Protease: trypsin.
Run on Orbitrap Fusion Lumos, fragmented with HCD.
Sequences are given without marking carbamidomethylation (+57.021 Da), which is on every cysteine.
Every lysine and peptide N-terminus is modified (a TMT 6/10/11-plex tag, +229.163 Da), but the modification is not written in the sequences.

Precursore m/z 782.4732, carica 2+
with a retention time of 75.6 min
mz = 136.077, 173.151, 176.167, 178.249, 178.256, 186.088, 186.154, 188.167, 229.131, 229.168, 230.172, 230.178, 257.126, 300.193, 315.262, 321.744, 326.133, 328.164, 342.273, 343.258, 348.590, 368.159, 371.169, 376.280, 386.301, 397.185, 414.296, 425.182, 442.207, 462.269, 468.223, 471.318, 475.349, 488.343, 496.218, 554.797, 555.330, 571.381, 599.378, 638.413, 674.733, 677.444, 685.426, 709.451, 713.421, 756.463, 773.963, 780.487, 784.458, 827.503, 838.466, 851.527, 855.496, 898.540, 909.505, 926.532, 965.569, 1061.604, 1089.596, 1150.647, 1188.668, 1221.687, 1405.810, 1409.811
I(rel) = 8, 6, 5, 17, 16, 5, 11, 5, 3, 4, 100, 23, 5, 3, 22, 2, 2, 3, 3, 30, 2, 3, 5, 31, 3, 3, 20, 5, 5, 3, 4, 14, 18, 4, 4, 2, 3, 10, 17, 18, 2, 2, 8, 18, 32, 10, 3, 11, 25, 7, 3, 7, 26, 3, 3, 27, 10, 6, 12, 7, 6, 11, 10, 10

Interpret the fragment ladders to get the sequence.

Precursor at m/z 782.4732 and 2+, hence neutral mass 1562.932 Da.

y ladder as read from the C-terminus, with water plus a proton (19.018) as the base:
y1 376.280: +357.262 = K(+229.16)
y2 475.349: +99.069 = V
y3 638.413: +163.064 = Y
y4 709.451: +71.038 = A
y5 780.487: +71.036 = A
y6 851.527: +71.040 = A
y7 965.569: +114.042 = N
y9 1150.647: +185.078 = a gap that fits A + N, or G + Q (order open)
y10 1221.687: +71.040 = A
Taking the last y ion from MH+ leaves 342.25 = L/I with the terminal +229.16

b series, read from the N-terminus, starting from a proton (1.007):
b1 343.258: +342.251 = L/I with the terminal +229.16
b2 414.296: +71.038 = A
b3 471.318: +57.022 = G
b4 599.378: +128.060 = Q
b5 713.421: +114.043 = N
b6 784.458: +71.037 = A
b7 855.496: +71.038 = A
b8 926.532: +71.036 = A
b9 1089.596: +163.064 = Y
b10 1188.668: +99.072 = V
(MH+ - H2O) less the final b ion: 357.26 = K(+229.16)

It matches IAGQNAAAYVK, which is 1562.919 Da by calculation. The steps do not tell L from I, so the letters chosen there are not shown by the ladders.

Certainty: near certain
Fragment annotation: imm(Y) = 136.08 | internal GQ = 186.09 | tag ion = 230.17 | internal AGQ = 257.13 | a1 = 315.26 | internal NAAA = 328.16 | b1 = 343.26 | internal AGQN = 371.17 | y1 = 376.28 | a2 = 386.30 | b2 = 414.30 | b3 = 471.32 | y2 = 475.35 | a4 = 571.38 | b4 = 599.38 | y3 = 638.41 | a5 = 685.43 | y4 = 709.45 | b5 = 713.42 | a6 = 756.46 | p-NH3++ = 773.96 | y5 = 780.49 | b6 = 784.46 | a7 = 827.50 | b7-NH3 = 838.47 | y6 = 851.53 | b7 = 855.50 | a8 = 898.54 | b8-NH3 = 909.51 | b8 = 926.53 | y7 = 965.57 | a9 = 1061.60 | b9 = 1089.60 | y9 = 1150.65 | b10 = 1188.67 | y10 = 1221.69